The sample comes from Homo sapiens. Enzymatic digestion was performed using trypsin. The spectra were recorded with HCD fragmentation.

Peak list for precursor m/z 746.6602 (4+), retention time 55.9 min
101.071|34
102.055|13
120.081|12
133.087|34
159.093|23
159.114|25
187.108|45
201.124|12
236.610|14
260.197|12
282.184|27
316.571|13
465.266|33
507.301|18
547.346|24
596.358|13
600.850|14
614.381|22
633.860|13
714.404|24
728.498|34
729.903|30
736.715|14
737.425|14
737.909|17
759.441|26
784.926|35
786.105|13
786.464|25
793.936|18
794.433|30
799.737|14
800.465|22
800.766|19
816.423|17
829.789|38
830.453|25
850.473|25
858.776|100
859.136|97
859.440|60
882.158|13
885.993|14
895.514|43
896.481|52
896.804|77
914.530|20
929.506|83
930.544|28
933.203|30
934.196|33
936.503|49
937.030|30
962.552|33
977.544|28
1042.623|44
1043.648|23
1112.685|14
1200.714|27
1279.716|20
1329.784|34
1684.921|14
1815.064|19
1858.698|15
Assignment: VSISQLTRQVTALQEEGTLGLYHAQLK
Match confidence: 90%
Lower-ranked matches: none close
Molecular formula: C131H219N37O42 | Precursor mass error: -0.7 ppm | Intensity explained: 31% | Cleavages seen: 12 of 26 | Source protein: Golgin subfamily B member 1 (GOLGB1, Q14789) | Stretches of unproven order: V1-S2, I3-L6, T7-Q9, L13-Q14, G17-T18, G20-Y22, H23-Q25, L26-K27
Fragment matches:
260.20 y2 +LK
596.36 y5 +HAQ
929.51 y8 +GLY
465.27 y8^2+
1042.62 y9 +L
600.85 y11^2+ +GT
729.90 y13^2+ +EE
850.47 y15^2+ +LQ
885.99 y16^2+ +A
936.50 y17^2+ +T
786.11 y21^3+
933.20 y25^3+
187.11 b2 +VS
507.30 b9^2+
784.93 y14-18^2+
282.18 b3-18
633.86 b12-18^2+
159.11 a2
101.07 imm Q
102.06 imm E